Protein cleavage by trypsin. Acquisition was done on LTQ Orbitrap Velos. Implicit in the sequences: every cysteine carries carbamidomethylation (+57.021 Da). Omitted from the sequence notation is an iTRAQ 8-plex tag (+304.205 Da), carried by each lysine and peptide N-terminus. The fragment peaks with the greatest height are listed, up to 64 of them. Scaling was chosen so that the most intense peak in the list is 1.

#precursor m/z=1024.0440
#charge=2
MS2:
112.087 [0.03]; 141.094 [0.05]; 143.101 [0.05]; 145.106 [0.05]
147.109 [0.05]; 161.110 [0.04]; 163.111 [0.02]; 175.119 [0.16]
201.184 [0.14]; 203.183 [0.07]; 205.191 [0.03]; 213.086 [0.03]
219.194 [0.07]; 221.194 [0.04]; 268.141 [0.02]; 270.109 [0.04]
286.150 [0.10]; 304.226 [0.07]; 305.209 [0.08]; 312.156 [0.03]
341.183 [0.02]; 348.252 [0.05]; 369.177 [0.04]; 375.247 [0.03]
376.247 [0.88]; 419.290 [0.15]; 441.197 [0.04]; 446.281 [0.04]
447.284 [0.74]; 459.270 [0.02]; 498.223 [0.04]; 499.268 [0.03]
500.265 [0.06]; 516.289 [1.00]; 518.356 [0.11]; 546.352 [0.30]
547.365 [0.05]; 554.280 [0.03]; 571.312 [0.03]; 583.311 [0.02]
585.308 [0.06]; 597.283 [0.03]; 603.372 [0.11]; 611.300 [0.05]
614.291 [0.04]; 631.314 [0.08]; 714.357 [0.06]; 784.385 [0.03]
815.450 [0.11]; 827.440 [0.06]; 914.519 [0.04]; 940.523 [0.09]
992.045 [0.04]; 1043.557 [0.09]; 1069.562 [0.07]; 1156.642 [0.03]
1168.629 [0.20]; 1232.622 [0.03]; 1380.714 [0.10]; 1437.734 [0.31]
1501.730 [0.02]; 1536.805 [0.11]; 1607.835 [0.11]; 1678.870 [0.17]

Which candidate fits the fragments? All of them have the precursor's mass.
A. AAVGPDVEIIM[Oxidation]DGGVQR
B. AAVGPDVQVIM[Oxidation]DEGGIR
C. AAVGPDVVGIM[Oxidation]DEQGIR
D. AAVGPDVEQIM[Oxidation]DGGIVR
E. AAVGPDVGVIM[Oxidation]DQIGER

A

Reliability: 99%
Peak assignments:
y1 +R 175.119
y4 +GVQ 459.270
y5 +G 516.289
y6 +D 631.314
y11 1232.622
y14 +GPD 1501.730
b1 +A 376.247
b2 +A 447.284
b3 +V 546.352
b4 +G 603.372
b6 +PD 815.450
b7 +V 914.519
b8 +E 1043.557
b9 +I 1156.642
y2-NH3 286.150
y6-NH3 614.291
y10-CH4SO 1069.562
y11-CH4SO 1168.629
y16-CH4SO 1607.835
a1 348.252
a2 419.290
a3 518.356
internal PD 213.086
internal GPD 270.109
internal PDV 312.156
internal VGPD 369.177
internal PDVE 441.197
internal PDVEI 554.280
imm(R-NH3) 112.087
tag ion 305.209